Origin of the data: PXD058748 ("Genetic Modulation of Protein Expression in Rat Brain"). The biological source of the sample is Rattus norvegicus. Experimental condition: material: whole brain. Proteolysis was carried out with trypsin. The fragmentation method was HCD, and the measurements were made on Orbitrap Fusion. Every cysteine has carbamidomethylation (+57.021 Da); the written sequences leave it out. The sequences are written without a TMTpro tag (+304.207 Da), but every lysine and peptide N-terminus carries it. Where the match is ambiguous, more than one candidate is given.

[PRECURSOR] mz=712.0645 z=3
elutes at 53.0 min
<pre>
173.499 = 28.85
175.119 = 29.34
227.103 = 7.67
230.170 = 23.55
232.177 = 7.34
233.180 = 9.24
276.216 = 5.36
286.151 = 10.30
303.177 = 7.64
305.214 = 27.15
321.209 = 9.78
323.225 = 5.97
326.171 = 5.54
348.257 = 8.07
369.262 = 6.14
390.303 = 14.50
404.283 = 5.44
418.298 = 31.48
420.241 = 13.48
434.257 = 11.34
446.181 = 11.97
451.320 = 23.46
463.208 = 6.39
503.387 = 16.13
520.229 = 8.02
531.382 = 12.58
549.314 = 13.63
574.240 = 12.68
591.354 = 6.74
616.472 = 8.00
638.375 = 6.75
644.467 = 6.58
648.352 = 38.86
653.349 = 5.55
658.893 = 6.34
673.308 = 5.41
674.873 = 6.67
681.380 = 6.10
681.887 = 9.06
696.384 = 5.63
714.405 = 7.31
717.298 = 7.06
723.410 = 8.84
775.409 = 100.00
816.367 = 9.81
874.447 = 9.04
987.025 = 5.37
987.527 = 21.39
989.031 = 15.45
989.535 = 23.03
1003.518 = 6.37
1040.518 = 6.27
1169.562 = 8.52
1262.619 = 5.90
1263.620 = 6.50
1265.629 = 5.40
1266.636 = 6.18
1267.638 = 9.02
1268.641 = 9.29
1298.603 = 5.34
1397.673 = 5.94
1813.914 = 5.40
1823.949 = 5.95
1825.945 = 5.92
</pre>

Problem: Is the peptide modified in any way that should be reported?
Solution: No, there is none to report.

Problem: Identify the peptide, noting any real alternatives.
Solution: KVEESYTLLCQR - almost certain

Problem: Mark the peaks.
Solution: 175.119 -> y1 | 303.177 -> y2 | 463.208 -> y3 | 1040.518 -> y8 | 1169.562 -> y9 | 1298.603 -> y10 | 1397.673 -> y11 | 369.262 -> b1++ | 591.354 -> b5++ | 723.410 -> b7++ | 286.151 -> y2-NH3 | 446.181 -> y3-NH3 | 714.405 -> b7-H2O++ | 305.214 -> cleaved tag
Likely interfering peptide: DLDPEVFQR (2+), giving 549.314 -> y4 | 648.352 -> b3 | 775.409 -> y6 | 874.447 -> b5 | 1003.518 -> y8